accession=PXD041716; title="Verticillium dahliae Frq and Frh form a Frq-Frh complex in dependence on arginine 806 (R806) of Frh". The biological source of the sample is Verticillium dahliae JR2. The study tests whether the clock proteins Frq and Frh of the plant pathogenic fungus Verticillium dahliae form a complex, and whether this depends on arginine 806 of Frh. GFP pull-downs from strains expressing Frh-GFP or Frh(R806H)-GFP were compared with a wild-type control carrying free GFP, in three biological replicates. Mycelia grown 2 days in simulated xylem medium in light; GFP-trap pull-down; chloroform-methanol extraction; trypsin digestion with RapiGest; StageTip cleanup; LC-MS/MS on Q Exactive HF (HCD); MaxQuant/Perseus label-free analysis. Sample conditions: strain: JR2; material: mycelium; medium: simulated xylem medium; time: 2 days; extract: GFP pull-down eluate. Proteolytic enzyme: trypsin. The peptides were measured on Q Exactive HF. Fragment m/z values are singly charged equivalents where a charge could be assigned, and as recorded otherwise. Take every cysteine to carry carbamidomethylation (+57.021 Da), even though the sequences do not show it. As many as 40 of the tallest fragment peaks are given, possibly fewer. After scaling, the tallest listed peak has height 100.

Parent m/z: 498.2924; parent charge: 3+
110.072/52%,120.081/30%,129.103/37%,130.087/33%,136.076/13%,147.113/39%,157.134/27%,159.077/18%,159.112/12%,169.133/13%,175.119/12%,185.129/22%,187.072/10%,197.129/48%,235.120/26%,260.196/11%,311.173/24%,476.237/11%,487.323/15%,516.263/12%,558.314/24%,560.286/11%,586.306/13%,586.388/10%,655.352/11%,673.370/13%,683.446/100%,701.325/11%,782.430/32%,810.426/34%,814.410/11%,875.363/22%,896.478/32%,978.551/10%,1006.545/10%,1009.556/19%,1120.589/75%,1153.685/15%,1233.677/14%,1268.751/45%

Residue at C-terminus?
Lysine (K)

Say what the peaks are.
147.113 y1 | 260.196 y2 | 487.323 y4 | 586.388 y5 | 683.446 y6 | 1268.751 y11 | 560.286 b5 | 673.370 b6 | 810.426 b7 | 1006.545 b9 | 1120.589 b10 | 1233.677 b11 | 129.103 y1-H2O | 130.087 y1-NH3 | 1153.685 y10-H2O | 655.352 b6-H2O | 197.129 a2 | 782.430 a7 | 978.551 a9 | 235.120 int(PH) | 311.173 int(PVN) | 586.306 int(PHTLH) | 110.072 imm H

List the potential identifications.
{"(-17.03)-QIPHTLHPVNLLK": "confident, 99%"}

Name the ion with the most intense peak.
The ion y6 accounts for m/z 683.446: the last 6 residues (PVNLLK), charge 1+.

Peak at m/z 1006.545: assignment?
Ion b9 is the peak at m/z 1006.545: the first 9 residues (QIPHTLHPV), charge 1+.